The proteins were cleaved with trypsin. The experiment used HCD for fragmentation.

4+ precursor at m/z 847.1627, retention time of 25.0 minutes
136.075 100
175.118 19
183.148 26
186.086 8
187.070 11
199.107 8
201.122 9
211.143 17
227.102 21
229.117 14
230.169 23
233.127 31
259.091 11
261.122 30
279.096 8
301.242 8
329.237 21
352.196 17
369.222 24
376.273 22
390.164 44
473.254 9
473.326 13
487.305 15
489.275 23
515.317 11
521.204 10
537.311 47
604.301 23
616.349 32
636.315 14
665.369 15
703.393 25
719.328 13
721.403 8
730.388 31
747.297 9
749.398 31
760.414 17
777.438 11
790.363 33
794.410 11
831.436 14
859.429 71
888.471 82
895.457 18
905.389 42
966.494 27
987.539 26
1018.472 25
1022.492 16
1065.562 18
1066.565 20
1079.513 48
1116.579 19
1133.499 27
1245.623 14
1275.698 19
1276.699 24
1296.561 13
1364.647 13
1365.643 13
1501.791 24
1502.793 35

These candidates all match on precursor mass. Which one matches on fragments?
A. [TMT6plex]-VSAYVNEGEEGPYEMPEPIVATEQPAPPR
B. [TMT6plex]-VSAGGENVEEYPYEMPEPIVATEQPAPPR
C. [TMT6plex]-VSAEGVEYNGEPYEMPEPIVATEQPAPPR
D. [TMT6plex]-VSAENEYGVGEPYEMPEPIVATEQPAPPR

Best fit: D
Per candidate, the matched b and y ions number 13 for A, 14 for B, 14 for C and 18 for D.

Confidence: very strong, 99%
Fragment matches:
Y immonium: 136.075
y1: 175.118
int(PI-CO): 183.148
int(GE): 187.070
int(EP-CO): 199.107
int(PI): 211.143
int(EP): 227.102
intact tag: 230.169
int(PY-CO): 233.127
int(PY): 261.122
a1: 301.242
b1: 329.237
y3-NH3: 352.196
y3: 369.222
int(EPY): 390.164
b3: 487.305
int(PYEM): 521.204
y5: 537.311
b4: 616.349
y6: 665.369
b5: 730.388
int(PYEMPE): 747.297
y7: 794.410
a6: 831.436
b6: 859.429
y8: 895.457
y9: 966.494
b7: 1022.492
y10: 1065.562
y10 isotope: 1066.565
b8: 1079.513
y12: 1275.698
y12 isotope: 1276.699
b11: 1364.647
b11 isotope: 1365.643
y14: 1501.791
y14 isotope: 1502.793